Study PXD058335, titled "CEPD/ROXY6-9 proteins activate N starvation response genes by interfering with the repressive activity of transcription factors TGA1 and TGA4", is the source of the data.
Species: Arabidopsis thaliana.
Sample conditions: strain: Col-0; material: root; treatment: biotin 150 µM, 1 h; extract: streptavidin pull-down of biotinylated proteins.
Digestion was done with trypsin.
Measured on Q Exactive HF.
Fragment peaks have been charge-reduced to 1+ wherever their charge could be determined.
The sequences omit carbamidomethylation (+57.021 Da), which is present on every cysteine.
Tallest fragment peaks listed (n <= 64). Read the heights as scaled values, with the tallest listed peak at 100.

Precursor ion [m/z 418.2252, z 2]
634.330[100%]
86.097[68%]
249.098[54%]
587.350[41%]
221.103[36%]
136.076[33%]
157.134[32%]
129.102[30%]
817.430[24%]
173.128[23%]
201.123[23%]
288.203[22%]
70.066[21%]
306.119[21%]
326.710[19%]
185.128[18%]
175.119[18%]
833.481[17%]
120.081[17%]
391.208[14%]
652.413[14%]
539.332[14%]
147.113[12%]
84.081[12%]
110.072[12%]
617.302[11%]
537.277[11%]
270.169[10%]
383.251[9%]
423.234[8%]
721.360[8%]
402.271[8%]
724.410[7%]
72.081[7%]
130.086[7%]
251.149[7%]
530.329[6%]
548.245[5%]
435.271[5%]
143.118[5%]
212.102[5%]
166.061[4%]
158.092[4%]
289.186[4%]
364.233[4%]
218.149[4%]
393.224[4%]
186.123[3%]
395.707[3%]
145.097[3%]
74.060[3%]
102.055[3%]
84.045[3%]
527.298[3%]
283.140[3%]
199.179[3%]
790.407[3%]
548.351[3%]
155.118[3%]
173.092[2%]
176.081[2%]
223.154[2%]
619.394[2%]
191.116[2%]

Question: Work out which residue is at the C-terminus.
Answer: Arginine, R.

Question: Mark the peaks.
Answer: 175.119 = y1, 288.203 = y2, 530.329 = y4, 587.350 = y5, 724.410 = y6, 249.098 = b2, 306.119 = b3, 548.245 = b5, 158.092 = y1-NH3, 84.045 = a1, 221.103 = a2, 86.097 = L/I immonium, 102.055 = E immonium, 110.072 = H immonium

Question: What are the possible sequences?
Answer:
  [Gln->pyro-Glu]-QHGIEIR	0.99